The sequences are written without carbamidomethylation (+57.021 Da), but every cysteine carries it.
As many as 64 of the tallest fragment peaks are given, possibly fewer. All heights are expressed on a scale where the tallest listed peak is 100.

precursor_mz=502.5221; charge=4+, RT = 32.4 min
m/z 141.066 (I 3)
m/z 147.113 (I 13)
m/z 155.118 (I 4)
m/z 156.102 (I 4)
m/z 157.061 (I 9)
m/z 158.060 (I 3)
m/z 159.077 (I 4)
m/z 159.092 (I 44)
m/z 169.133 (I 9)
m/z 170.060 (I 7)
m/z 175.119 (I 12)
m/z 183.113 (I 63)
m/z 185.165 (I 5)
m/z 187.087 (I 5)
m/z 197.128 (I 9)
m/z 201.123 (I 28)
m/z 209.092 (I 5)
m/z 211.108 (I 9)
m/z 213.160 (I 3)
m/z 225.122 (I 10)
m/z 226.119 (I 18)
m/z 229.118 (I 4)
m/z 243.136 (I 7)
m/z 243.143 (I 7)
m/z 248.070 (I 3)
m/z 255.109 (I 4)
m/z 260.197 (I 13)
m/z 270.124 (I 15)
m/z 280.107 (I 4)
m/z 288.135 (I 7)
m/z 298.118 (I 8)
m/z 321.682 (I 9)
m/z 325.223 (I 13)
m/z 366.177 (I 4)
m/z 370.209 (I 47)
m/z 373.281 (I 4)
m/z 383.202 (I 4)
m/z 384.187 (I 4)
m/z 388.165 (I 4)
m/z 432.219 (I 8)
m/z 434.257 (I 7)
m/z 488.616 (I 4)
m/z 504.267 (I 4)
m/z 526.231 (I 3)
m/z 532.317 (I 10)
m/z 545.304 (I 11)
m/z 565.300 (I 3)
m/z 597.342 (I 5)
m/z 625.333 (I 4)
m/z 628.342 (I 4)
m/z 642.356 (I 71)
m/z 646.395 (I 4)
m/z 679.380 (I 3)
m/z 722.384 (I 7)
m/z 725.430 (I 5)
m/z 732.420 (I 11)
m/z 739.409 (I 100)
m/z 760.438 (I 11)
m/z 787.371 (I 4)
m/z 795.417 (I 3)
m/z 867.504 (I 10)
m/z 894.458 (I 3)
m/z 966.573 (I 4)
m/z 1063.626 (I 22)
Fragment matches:
int. GT-H2O 141.066
int. GT 159.077
W immonium 159.092
int. PV-CO 169.133
y1 175.119
int. PV 197.128
a2 201.123
b2-H2O 211.108
b2 229.118
int. NK 243.143
y5^2 321.682
int. KPV 325.223
y6^2 370.209
y3 432.219
y7^2 434.257
y13^3 488.616
b4-H2O 526.231
y9^2 532.317
y4 545.304
int. PPLQE 565.300
y5-NH3 625.333
y5 642.356
y6-NH3 722.384
y13^2 732.420
y6 739.409
y7 867.504
y8 966.573
y9 1063.626
Rank 1: EVEWGTNKPVKPPLQER [99%]
Mods: none
Chemical formula: C90H143N25O27
Precursor mass error: +0.4 ppm
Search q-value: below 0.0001
Measured neutral mass: 2006.059 Da
Residues the ladder does not order: E1-V2, E3-W4, G5-K8, Q15-E16

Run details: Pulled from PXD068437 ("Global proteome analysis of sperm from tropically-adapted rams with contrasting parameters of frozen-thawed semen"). The sample analysed here came from Ovis aries. Sample conditions: strain: hair sheep. The proteins had been digested by trypsin. These spectra were measured on Q Exactive Plus.